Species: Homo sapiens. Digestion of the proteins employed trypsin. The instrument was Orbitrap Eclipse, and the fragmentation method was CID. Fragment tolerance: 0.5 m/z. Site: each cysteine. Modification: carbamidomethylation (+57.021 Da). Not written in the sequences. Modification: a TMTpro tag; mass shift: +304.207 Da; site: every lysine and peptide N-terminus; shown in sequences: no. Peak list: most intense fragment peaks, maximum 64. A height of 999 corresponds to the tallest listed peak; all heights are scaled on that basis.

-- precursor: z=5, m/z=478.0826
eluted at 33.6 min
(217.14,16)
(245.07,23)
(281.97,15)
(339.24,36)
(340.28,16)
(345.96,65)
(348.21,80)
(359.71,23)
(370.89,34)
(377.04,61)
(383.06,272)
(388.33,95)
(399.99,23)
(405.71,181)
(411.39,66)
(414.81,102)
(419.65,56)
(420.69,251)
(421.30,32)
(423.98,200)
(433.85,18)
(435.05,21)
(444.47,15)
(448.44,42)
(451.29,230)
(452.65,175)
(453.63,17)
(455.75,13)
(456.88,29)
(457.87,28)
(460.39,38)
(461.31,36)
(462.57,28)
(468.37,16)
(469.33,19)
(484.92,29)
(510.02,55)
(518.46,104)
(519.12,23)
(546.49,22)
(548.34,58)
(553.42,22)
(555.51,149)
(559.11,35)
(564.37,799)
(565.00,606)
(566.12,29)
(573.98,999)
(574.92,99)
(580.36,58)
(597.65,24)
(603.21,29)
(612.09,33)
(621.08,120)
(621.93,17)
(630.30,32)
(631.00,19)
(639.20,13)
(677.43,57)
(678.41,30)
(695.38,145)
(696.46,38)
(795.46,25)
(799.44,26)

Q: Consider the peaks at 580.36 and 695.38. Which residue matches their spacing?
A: The gap equals 115.02 and corresponds to aspartate (D), which has a residue mass of 115.03.

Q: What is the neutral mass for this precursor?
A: The m/z less the proton mass (1.00728), all multiplied by 5, is 2385.377 Da.

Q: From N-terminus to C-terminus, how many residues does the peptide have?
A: Peptide length = 13 residues.

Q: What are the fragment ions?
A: y1 +K 451.29 | y2 +E 580.36 | y3 +D 695.38 | y3^2 348.21 | y4^2 +K 564.37 | y5^2 +I 621.08 | b2 +RG 518.46 | b5^2 +SIG 388.33 | b6^2 +E 452.65 | b8^2 +NQ 573.98 | b10^3 or b8-H2O^2 565.00 | y3 13C 696.46

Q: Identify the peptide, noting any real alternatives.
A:
1) RGSIGENQIKDEK	99%

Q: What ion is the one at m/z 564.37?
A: Peak at m/z 564.37, assigned y4^2: the last 4 residues (KDEK), charge 2+.

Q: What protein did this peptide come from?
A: Isoform 4 of Caldesmon (CALD1, Q05682-4), residues 200 to 212.